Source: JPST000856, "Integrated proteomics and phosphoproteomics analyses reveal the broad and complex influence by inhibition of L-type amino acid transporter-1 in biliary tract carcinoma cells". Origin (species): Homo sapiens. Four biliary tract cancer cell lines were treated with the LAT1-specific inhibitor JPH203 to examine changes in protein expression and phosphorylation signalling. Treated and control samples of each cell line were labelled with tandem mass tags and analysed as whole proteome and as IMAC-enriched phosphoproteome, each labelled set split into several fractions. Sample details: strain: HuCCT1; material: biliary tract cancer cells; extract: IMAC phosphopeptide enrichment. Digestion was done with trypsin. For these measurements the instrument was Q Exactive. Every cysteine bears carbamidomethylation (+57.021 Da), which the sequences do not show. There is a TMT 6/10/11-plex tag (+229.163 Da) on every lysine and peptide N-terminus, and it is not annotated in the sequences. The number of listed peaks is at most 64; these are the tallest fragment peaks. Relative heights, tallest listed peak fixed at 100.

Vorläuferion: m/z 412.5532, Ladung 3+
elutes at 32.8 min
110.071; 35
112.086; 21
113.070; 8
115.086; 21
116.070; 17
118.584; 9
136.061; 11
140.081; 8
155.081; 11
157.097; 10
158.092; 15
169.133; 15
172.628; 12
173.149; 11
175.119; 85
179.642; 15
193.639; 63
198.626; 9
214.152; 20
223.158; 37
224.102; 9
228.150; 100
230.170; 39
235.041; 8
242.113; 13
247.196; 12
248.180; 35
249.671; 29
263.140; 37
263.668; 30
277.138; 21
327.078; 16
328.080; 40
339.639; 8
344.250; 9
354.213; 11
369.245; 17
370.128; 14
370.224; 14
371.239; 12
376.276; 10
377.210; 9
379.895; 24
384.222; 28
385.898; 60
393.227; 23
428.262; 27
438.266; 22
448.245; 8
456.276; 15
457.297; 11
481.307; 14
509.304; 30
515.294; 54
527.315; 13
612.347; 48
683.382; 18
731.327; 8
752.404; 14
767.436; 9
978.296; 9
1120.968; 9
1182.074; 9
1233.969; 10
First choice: RS(ph)APSGPVR
Confidence: secure
Modifications: phosphorylation on S2
Error: -0.7 ppm
Share of listed intensity explained: 47%
Bonds covered: 7 of 8
Protein match: RNA-binding motif protein, X chromosome (RBMX, P38159)
Species: Homo sapiens
Neutral mass: 1234.638 Da
What each peak is: 228.150 = b2-H3PO4^2; 175.119 = y1; 193.639 = b1^2; 515.294 = y5; 612.347 = y6; 230.170 = intact tag; 263.668 = b3-H3PO4^2; 384.222 = b6-H3PO4^2; 428.262 = y4; 379.895 = prec-H3PO4^3; 277.138 = b2^2; 112.086 = R-NH3 immonium; 683.382 = y7; 158.092 = y1-NH3; 752.404 = y8-H3PO4; 242.113 = internal-PSG; 371.239 = y3; 354.213 = y3-NH3; 155.081 = internal-GP; 224.102 = internal-PSG-H2O; 767.436 = b6-H3PO4